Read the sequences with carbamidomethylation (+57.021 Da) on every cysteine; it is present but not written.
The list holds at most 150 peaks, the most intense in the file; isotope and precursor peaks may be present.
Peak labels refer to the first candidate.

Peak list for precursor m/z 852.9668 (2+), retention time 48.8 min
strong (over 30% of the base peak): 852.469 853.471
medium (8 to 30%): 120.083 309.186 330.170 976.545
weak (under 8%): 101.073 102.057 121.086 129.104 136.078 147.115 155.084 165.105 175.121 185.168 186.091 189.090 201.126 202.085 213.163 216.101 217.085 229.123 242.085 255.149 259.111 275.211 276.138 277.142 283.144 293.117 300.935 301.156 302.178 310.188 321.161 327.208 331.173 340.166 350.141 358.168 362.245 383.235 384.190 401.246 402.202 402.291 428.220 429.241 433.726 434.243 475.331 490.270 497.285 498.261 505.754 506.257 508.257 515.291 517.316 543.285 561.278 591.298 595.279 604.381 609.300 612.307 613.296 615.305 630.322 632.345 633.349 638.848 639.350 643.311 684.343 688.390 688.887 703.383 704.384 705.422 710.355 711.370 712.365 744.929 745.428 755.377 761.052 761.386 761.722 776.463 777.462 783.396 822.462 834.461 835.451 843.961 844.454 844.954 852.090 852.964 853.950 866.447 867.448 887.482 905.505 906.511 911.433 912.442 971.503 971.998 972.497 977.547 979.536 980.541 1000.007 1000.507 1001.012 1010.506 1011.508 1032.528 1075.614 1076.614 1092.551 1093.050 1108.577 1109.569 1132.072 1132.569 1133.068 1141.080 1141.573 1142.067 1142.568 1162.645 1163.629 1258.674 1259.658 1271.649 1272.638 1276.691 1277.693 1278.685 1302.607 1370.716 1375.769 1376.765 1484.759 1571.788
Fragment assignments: 147.12 y1+ +K; 275.21 y2+ +K; 362.25 y3+ +S; 475.33 y4+ +L; 604.38 y5+ +E; 705.42 y6+ +T; 776.46 y7+ +A; 905.51 y8+ +E; 976.55 y9+ +A; 1075.61 y10+ +V; 1162.65 y11+ +S; 1276.69 y12+ +N; 638.85 y12++; 1375.77 y13+ +V; 688.39 y13++; 744.93 y14++ +L; 217.09 b2+ +TD; 330.17 b3+ +L; 429.24 b4+ +V; 543.29 b5+ +N; 630.32 b6+ +S; 129.10 y1-H2O+; 1258.67 y12-H2O+; 1259.66 y12-NH3+; 612.31 b6-H2O+; 613.30 b6-NH3+; 783.40 b8-NH3+; 189.09 a2+; 302.18 a3+; 401.25 a4+; 515.29 a5+; 843.96 precursor-H2O++; 844.45 precursor-NH3++; 852.96 precursor++; 283.14 internal-VNS-H2O; 301.16 internal-VNS; 327.21 internal-LVN; 102.06 immonium E; 331.17 b3+ isotope; 639.35 y12++ isotope; 688.89 y13++ isotope; 745.43 y14++ isotope; 777.46 y7+ isotope; 844.95 precursor-NH3++ isotope; 906.51 y8+ isotope; 977.55 y9+ isotope; 1076.61 y10+ isotope; 1277.69 y12+ isotope; 1278.69 y12+ 2nd isotope; 1376.77 y13+ isotope
Candidate sequences:
* TDLVNSVAEATELSKK (firm)
Modified residues: none; Elemental formula: C72H125N19O28; Bonds covered: 14 of 15; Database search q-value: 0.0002; Taxon: Brochothrix thermosphacta; Measured neutral mass: 1703.919 Da; Residues whose order the peaks leave open: T1-D2
Apparently also in the isolation window: FQPGQGPATTSNVYELYADDVKR (3+), giving 175.12 y1+; 276.14 b2+; 402.29 y3+; 517.32 y4+; 632.35 y5+; 703.38 y6+; 866.45 y7+; 979.54 y8+; 1108.58 y9+; 1271.65 y10+; 1370.72 y11+; 1484.76 y12+; 1571.79 y13+

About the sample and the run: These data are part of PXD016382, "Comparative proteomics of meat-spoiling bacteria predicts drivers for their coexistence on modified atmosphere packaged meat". Sample conditions: material: bacterial cells; medium: meat simulation medium; time: exponential growth phase. Cleavage enzyme: trypsin. Measured on Q Exactive HF-X (HCD).